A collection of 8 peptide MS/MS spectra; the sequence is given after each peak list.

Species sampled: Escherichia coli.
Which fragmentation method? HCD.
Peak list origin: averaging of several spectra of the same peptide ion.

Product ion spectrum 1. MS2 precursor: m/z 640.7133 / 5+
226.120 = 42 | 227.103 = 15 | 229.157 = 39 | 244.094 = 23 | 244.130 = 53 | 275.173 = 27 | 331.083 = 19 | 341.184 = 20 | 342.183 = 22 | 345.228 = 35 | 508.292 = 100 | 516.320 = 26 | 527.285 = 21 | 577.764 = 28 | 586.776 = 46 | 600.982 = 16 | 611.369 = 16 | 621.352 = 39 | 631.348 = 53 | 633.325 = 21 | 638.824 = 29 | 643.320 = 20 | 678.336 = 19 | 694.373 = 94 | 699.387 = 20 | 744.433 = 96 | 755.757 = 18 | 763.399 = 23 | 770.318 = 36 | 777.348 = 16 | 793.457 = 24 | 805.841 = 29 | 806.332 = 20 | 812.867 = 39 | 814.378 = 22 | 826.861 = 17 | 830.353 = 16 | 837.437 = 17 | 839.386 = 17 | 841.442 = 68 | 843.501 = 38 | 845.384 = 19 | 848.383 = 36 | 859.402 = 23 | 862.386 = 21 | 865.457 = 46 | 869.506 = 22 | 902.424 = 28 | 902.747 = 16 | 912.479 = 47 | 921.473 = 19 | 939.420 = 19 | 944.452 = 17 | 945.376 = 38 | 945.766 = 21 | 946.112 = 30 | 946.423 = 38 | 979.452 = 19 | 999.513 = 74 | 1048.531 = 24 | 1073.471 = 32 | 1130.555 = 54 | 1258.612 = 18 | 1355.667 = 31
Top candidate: IAATM[Oxidation]ENAQKGEIM[Oxidation]PNIPQMSAFWYAVR (probable, 90%)
PTMs: oxidation on M5 and oxidation on M14
Intensity explained: 31%
Protein match: Maltose/maltodextrin-binding periplasmic protein (malE, P0AEX9)
Organism: Escherichia coli
Annotation: 226.12 [int(AAT-H2O)] | 244.13 [int(AAT)] | 345.23 [y3+] | 508.29 [y4+] | 678.34 [y11++] | 694.37 [y5+] | 841.44 [y6+] | 912.48 [y7+] | 999.51 [y8+] | 1130.56 [y9+] | 1258.61 [y10+] | 1355.67 [y11+]

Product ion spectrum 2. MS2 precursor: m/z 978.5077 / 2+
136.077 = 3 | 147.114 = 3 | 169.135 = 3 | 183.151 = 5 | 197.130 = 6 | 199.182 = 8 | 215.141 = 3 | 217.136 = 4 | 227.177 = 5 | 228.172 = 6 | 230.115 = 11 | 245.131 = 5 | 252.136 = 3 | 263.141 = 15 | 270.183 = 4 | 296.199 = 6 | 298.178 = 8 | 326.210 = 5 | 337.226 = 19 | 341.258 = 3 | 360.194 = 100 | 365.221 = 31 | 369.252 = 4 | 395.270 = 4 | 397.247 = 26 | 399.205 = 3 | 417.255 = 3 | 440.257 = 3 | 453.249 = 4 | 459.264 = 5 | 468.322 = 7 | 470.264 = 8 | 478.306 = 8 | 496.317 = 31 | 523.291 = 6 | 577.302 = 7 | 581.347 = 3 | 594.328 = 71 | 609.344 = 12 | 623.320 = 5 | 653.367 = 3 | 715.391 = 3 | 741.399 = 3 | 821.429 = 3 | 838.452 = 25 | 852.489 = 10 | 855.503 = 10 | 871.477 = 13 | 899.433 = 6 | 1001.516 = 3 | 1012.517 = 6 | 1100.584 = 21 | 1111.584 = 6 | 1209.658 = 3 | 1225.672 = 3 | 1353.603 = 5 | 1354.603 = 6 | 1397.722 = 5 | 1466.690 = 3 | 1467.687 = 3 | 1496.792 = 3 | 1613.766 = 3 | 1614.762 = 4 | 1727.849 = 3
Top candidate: VKLFLCCADNLISGNAFK (probable, 90%)
PTMs: none
Intensity explained: 8%
Protein match: Peptidase B (pepB, P37095)
Organism: Escherichia coli
Annotation: 147.11 [y1+] | 228.17 [b2+] | 341.26 [b3+] | 365.22 [y3+] | 623.32 [y6+]

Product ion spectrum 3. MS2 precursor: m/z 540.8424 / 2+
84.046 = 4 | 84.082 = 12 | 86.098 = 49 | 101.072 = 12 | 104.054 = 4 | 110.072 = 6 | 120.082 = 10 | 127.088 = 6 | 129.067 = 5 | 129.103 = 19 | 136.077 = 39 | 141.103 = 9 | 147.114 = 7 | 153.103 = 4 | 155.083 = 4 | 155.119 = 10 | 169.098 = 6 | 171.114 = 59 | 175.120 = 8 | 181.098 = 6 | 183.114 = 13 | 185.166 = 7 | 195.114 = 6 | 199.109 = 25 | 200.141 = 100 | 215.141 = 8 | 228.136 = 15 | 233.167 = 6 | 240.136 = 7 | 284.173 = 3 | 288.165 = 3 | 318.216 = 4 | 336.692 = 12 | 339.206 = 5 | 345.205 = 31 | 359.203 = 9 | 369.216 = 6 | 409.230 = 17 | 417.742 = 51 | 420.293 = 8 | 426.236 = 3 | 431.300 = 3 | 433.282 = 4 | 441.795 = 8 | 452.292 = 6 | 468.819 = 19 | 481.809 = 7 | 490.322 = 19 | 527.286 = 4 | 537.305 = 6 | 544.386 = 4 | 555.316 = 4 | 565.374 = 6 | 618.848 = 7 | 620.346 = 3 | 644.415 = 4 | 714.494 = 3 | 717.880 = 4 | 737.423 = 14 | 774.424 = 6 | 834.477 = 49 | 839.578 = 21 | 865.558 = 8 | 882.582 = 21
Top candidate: TPPAAVLLK[Carbamyl]K (confident, 99%)
PTMs: carbamylation on K9
Intensity explained: 34%
Protein match: Large ribosomal subunit protein uL11 (rplK, P0A7J7)
Organism: Escherichia coli
Annotation: 84.08 [Imm-K-NH3] | 86.10 [Imm-L/I] | 129.10 [y1-H2O+] | 147.11 [y1+] | 171.11 [a2+] | 181.10 [b2-H2O+] | 199.11 [b2+] | 240.14 [int(PAA)] | 318.22 [y2+] | 339.21 [int(PAAV)] | 431.30 [y3+] | 433.28 [y8-NH3++] | 441.80 [y8++] | 452.29 [int(PAAVL)] | 481.81 [y9-NH3++] | 490.32 [y9++] | 537.31 [b6+] | 544.39 [y4+] | 565.37 [int(PAAVLL)] | 714.49 [y6+] | 865.56 [y8-NH3+] | 882.58 [y8+]

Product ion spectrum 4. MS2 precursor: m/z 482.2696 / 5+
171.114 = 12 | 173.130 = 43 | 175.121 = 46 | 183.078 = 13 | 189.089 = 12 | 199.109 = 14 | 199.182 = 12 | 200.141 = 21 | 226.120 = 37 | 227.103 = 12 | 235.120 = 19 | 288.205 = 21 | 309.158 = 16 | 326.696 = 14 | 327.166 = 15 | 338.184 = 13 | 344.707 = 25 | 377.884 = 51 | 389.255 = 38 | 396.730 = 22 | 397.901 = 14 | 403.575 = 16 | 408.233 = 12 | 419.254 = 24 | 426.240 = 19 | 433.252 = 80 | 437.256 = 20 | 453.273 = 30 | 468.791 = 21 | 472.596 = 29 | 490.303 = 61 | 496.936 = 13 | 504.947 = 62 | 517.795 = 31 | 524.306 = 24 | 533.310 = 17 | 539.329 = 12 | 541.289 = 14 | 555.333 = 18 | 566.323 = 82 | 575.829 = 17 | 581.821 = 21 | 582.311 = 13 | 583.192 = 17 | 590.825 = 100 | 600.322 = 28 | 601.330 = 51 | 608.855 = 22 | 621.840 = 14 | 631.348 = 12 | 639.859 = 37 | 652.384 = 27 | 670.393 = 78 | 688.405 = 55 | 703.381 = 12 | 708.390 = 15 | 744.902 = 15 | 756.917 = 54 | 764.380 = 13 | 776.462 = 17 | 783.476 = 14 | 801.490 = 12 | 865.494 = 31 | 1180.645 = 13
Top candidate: VKKHESGVVTDPQ[Deamidated]TVLPTTTLR (probable, 90%)
PTMs: deamidation on Q13
Intensity explained: 37%
Protein match: Inosine-5'-monophosphate dehydrogenase (guaB, P0ADG7)
Organism: Escherichia coli
Annotation: 175.12 [y1+] | 288.21 [y2+] | 344.71 [y6++] | 389.26 [y3+] | 433.25 [b8++] | 490.30 [y4+] | 524.31 [b10-H2O++] | 533.31 [b10++] | 581.82 [b11-H2O++] | 582.31 [b11-NH3++] | 590.83 [b11++] | 670.39 [y6-H2O+] | 688.41 [y6+] | 783.48 [y7-H2O+] | 801.49 [y7+] | 865.49 [b8+] | 1180.65 [b11+]

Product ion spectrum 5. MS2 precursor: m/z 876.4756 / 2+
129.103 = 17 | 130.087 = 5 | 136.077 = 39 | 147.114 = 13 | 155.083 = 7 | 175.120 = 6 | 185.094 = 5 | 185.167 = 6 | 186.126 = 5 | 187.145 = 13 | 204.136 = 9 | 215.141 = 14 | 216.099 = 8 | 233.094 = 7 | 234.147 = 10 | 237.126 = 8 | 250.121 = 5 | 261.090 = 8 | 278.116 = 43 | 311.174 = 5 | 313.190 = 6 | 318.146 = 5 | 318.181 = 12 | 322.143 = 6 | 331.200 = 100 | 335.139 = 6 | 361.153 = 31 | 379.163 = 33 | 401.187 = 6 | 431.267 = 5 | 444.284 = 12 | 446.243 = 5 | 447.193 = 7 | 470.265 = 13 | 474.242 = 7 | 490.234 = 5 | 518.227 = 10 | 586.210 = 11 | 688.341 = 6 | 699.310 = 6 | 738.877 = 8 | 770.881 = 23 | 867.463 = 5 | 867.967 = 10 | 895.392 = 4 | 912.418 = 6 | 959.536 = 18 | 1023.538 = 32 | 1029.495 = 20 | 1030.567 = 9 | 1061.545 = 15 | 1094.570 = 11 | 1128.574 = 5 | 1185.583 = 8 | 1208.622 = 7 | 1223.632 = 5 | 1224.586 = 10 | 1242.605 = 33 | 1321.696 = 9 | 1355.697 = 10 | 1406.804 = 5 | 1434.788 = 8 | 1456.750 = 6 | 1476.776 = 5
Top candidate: VRSNVNLYDFLLNGK (probable, 90%)
PTMs: none
Intensity explained: 20%
Annotation: 129.10 [y1-H2O+] | 130.09 [y1-NH3+] | 136.08 [Imm-Y] | 147.11 [y1+] | 186.13 [y2-H2O+] | 204.14 [y2+] | 318.18 [y3+] | 431.27 [y4+] | 867.97 [precursor-NH3++] | 1061.55 [b9+] | 1208.62 [b10+] | 1321.70 [b11+] | 1406.80 [a12+] | 1434.79 [b12+]

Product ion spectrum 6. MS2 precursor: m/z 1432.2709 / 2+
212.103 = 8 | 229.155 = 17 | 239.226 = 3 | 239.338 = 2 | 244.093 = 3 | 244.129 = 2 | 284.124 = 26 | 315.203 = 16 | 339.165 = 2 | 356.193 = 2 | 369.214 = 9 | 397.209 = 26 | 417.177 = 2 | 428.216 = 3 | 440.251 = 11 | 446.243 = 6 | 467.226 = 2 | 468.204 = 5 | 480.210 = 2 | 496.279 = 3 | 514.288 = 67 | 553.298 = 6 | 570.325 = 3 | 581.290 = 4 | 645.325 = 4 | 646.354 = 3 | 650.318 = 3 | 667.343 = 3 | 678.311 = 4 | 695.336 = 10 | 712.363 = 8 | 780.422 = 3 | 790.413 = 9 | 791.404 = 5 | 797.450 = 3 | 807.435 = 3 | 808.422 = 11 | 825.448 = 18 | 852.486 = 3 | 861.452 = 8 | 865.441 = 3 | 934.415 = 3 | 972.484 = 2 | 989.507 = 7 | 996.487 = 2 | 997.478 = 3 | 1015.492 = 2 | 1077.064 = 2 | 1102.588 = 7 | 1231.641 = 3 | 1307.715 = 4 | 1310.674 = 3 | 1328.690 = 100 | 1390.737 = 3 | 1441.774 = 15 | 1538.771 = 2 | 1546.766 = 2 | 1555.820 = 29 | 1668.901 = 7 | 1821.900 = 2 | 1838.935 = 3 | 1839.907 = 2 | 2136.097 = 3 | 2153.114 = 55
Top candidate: LLSSGPRAGLNEINLPELQAGSSIMPAK (probable, 90%)
PTMs: none
Intensity explained: 51%
Protein match: Aspartate ammonia-lyase (aspA, P0AC38)
Organism: Escherichia coli
Annotation: 244.09 [int(NE)] | 315.20 [y3+] | 356.19 [int(AGLN)] | 440.25 [b5-H2O+] | 446.24 [y4+] | 646.35 [y6+] | 790.41 [y8+] | 791.40 [y8+ M+1] | 861.45 [y9+] | 972.48 [y10-NH3+] | 989.51 [y10+] | 1077.06 [y21++] | 1102.59 [y11+] | 1231.64 [y12+] | 1310.67 [y13-H2O+] | 1328.69 [y13+] | 1441.77 [y14+] | 1538.77 [y15-NH3+] | 1555.82 [y15+] | 1668.90 [y16+] | 2136.10 [y21-NH3+] | 2153.11 [y21+]

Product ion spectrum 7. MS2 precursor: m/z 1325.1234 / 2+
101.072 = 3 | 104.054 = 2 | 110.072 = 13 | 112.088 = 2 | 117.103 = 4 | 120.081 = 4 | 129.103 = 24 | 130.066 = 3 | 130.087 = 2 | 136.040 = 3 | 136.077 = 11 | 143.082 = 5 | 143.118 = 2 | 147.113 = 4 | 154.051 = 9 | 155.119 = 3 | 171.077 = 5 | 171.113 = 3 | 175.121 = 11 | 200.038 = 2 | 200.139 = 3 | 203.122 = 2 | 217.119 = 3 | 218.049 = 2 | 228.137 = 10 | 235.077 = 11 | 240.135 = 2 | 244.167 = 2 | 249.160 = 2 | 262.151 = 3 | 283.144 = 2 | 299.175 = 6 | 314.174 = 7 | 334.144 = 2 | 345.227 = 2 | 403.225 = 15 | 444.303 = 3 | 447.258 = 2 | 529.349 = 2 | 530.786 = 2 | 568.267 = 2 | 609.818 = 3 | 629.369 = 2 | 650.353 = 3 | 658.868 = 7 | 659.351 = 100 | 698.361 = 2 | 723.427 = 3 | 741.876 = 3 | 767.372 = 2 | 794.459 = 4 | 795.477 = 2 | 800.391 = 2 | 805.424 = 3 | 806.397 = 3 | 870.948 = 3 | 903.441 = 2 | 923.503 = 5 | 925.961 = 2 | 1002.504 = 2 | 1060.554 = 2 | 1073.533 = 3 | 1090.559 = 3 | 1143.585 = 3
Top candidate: SM[Oxidation]VM[Oxidation]TEAQKESTAYHEAGHAIIGR (confident, 99%)
PTMs: oxidation on M2 and oxidation on M4
Intensity explained: 24%
Protein match: ATP-dependent zinc metalloprotease FtsH (ftsH, P0AAI3)
Organism: Escherichia coli
Annotation: 101.07 [Imm-Q] | 104.05 [Imm-M] | 110.07 [Imm-H] | 112.09 [Imm-R-NH3] | 136.08 [Imm-Y] | 171.08 [b2-CH4SO+] | 175.12 [y1+] | 235.08 [b2+] | 334.14 [b3+] | 345.23 [y3+] | 529.35 [y5+] | 698.36 [y13++] | 723.43 [y7+] | 741.88 [y14++] | 794.46 [y8+] | 806.40 [y15++] | 923.50 [y9+] | 925.96 [y17-NH3++] | 1060.55 [y10+]

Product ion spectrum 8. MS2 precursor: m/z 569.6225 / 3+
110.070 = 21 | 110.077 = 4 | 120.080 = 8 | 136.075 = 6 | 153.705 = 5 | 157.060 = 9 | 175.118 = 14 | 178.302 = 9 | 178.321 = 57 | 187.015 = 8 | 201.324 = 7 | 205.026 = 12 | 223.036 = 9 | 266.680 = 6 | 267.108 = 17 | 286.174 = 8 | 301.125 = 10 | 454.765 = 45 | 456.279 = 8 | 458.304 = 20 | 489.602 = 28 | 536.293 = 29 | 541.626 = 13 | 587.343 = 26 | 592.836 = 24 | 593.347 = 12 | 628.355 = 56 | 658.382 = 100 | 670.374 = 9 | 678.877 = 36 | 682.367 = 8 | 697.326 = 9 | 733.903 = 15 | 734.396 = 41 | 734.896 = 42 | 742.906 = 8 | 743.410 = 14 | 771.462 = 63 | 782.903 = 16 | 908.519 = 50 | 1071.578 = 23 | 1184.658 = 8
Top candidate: SC[Dioxidation]QTALYHIAEALVR (confident, 99%)
PTMs: dioxidation on C2
Intensity explained: 77%
Protein match: Isoleucine--tRNA ligase (ileS, P00956)
Organism: Escherichia coli
Annotation: 110.07 [Imm-H] | 136.08 [Imm-Y] | 175.12 [y1+] | 205.03 [b2-H2O+] | 223.04 [b2+] | 286.17 [int(TAL)] | 301.13 [int(YH)] | 454.77 [y8++] | 458.30 [y4+] | 536.29 [y9++] | 587.34 [y5+] | 592.84 [y10++] | 593.35 [y10++ M+1] | 628.36 [y11++] | 658.38 [y6+] | 670.37 [y12-NH3++] | 678.88 [y12++] | 733.90 [y13-H2O++] | 734.40 [y13-NH3++] | 734.90 [y13-NH3++ M+1] | 742.91 [y13++] | 743.41 [y13++ M+1] | 771.46 [y7+] | 908.52 [y8+] | 1071.58 [y9+] | 1184.66 [y10+]